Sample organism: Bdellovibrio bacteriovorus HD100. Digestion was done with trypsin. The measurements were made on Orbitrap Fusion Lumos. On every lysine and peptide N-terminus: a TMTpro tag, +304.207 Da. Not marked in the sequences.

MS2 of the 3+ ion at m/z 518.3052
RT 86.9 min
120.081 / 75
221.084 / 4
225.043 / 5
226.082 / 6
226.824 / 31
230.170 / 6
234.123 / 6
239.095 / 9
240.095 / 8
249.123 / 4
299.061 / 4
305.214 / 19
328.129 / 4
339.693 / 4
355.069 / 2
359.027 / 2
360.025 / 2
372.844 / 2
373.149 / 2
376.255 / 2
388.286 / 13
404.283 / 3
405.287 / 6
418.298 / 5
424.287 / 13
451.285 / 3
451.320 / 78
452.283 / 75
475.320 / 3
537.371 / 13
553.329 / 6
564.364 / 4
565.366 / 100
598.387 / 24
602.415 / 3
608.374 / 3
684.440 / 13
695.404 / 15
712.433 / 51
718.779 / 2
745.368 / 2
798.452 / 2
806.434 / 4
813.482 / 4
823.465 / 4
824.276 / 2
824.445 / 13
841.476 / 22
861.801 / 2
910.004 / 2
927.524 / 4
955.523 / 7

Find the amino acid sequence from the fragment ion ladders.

The precursor at m/z 518.3052 with charge 3+ has a neutral mass of 1551.894 Da.

b ladder, starting at 1.007 for a proton, read from the N-terminus:
b1 452.283: +451.276 = F with the terminal +304.21
b2 565.366: +113.083 = L/I
b3 712.433: +147.067 = F
b4 841.476: +129.043 = E
b5 955.523: +114.047 = N
MH+ minus water minus the last b ion: 579.37 = a gap consistent with F + K(+304.21)

These singly charged ions give only part of the sequence: FLFEN(579.37 Da). Leu and Ile weigh the same, so both are written L.

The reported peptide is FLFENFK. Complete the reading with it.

579.37: FK(tmtpro), 579.371 by calculation
Whole peptide: calculated 1551.895 Da, measured 1551.894.

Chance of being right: 0.98
Fragment assignments:
* 120.081 = imm. F
* 305.214 = intact tag
* 424.287 = a1
* 451.320 = y1
* 452.283 = b1
* 537.371 = a2
* 565.366 = b2
* 598.387 = y2
* 684.440 = a3
* 695.404 = y3-NH3
* 712.433 = b3
* 813.482 = a4
* 823.465 = b4-H2O
* 824.445 = y4-NH3
* 841.476 = b4
* 927.524 = a5
* 955.523 = b5